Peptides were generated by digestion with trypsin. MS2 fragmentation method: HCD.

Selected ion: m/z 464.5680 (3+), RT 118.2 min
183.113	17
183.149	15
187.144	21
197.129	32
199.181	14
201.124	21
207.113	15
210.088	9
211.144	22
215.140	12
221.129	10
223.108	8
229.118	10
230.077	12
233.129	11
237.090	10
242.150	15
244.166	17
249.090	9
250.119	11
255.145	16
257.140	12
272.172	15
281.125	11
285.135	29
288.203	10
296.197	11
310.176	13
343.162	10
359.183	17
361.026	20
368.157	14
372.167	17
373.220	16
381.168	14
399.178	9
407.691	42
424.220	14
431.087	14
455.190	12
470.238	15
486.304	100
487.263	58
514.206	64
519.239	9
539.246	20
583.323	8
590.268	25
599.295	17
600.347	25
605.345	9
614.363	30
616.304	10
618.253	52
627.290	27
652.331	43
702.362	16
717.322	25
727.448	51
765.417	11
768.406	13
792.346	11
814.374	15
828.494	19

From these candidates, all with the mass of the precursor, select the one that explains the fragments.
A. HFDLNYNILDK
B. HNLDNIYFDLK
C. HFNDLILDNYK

The peptide is HFNDLILDNYK (C). Match counts for b and y ions: 3 for A, 0 for B and 9 for C.

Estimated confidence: 99%
Peaks accounted for: 310.18 (y(2)), 424.22 (y(3)), 539.25 (y(4)), 652.33 (y(5)), 765.42 (y(6)), 285.14 (b(2)), 399.18 (b(3)), 514.21 (b(4)), 627.29 (b(5)), 381.17 (b(3)-H2O), 249.09 (b(4)-NH3++), 257.14 (a(2)), 599.30 (a(5)), 343.16 (internal-NDL)